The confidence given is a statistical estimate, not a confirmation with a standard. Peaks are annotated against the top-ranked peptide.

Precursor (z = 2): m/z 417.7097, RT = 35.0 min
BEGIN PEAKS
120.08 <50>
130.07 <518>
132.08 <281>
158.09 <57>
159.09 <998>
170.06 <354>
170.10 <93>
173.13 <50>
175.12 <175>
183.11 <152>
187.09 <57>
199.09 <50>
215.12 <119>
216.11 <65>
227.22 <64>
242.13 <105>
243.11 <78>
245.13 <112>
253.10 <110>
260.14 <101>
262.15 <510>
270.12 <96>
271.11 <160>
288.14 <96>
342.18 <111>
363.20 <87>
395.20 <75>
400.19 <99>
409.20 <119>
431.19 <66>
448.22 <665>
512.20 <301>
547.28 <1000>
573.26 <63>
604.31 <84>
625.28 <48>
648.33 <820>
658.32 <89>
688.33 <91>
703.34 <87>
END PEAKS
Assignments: 547.28: y5, 159.09: W immonium, 648.33: y6, 448.22: y4, 262.15: y2, 175.12: y1, 409.20: precursor-17^2, 245.13: y2-17, 260.14: a2, 270.12: b2-18, 288.14: b2, 431.19: y4-17, 573.26: b5, 158.09: y1-17
Assignment: WTVGESR
Reliability: 0.99
Monoisotopic mass: 833.4032 Da; Observed mass: 833.405 Da

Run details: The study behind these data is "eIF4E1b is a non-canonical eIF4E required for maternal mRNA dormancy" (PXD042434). Source species: Danio rerio. Cleaved with trypsin. Ion dissociation was performed by HCD.